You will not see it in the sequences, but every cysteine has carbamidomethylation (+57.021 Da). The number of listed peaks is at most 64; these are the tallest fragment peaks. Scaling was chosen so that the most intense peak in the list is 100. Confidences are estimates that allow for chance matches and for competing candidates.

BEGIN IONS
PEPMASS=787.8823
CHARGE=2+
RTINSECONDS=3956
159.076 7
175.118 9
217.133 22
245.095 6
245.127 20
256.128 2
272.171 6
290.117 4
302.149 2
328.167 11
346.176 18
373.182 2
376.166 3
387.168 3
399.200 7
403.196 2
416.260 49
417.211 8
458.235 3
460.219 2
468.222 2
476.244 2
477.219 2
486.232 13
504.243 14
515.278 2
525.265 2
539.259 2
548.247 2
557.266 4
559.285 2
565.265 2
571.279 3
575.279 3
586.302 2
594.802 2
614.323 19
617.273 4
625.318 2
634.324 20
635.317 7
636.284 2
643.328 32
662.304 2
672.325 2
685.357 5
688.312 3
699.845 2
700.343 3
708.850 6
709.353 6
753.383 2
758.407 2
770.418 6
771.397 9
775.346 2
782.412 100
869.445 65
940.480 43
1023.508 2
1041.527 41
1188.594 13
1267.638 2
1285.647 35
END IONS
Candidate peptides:
- SAMPFTASPAPSSAPR: 99%
Modified residues: none
Share of listed intensity explained: 78%
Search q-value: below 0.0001
Precursor neutral mass: 1573.750 Da
Residues whose order the peaks leave open: S1-A2, P11-A14
Peak identities: b2 (159.076), y1 (175.118), int(PF-CO) (217.133), int(PF) (245.127), int(ASP) (256.128), y2 (272.171), b3 (290.117), int(PFT-H2O) (328.167), int(PFT) (346.176), int(MPF) (376.166), b4 (387.168), int(PFTA) (417.211), int(PFTAS) (504.243), y12^2 (594.802), y6 (614.323), b6-H2O (617.273), y13-H2O^2 (634.324), y13^2 (643.328), y7 (685.357), b7-H2O (688.312), y14-H2O^2 (699.845), y14-H2O^2 isotope (700.343), y14^2 (708.850), y14^2 isotope (709.353), b8-H2O (775.346), y8 (782.412), y9 (869.445), y10 (940.480), y11-H2O (1023.508), y11 (1041.527), y12 (1188.594), y13-H2O (1267.638), y13 (1285.647)

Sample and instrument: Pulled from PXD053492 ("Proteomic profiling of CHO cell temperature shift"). The sample comes from Cricetulus griseus. The peptides come from proteins digested with trypsin. Mass spectrometer Orbitrap Eclipse, fragmentation HCD.